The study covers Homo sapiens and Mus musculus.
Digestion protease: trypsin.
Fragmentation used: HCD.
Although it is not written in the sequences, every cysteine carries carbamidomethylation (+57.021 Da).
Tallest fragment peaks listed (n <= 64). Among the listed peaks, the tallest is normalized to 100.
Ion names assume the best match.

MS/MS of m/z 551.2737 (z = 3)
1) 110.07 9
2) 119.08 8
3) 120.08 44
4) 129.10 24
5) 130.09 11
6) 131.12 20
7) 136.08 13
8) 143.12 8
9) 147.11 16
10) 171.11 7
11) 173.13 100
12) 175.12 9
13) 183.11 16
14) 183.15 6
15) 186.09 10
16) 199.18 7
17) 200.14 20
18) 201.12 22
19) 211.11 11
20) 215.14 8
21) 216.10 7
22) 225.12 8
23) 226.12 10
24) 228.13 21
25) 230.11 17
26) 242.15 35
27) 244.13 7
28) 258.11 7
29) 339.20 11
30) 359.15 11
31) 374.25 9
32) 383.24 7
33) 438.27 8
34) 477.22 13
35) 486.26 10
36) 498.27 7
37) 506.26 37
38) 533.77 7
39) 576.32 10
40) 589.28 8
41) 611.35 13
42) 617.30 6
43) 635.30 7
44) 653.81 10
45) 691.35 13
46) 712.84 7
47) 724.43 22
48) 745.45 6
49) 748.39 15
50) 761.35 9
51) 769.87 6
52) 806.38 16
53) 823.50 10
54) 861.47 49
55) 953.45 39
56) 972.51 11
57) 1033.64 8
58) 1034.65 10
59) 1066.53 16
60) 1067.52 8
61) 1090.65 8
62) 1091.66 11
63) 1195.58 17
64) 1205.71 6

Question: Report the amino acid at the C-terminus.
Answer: The residue is lysine (K).

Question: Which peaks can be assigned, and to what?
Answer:
- 120.08: immonium F
- 953.45: y7+
- 129.10: y1-H2O+
- 228.13: b2+
- 200.14: a2+
- 1195.58: y9+
- 147.11: y1+
- 1066.53: y8+
- 806.38: y6+
- 477.22: y7++
- 691.35: y5+
- 130.09: y1-NH3+
- 211.11: b2-NH3+
- 359.15: int. TQE
- 653.81: y10-NH3++
- 576.32: y4+
- 374.25: y3+
- 761.35: y12-NH3++
- 589.28: y9-H2O++
- 712.84: y11++
- 533.77: y8++
- 769.87: y12++

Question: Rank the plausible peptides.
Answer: LNTQEIFDDW[+15.9949]ARK
Probability correct: 90%

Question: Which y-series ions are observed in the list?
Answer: y1, y3, y4, y5, y6, y7, y8, y9, y11 and y12.

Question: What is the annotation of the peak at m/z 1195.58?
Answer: m/z 1195.58 is y9+: the last 9 residues (EIFDDWARK), charge 1+.

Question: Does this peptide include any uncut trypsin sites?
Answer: It contains 1, located after R12.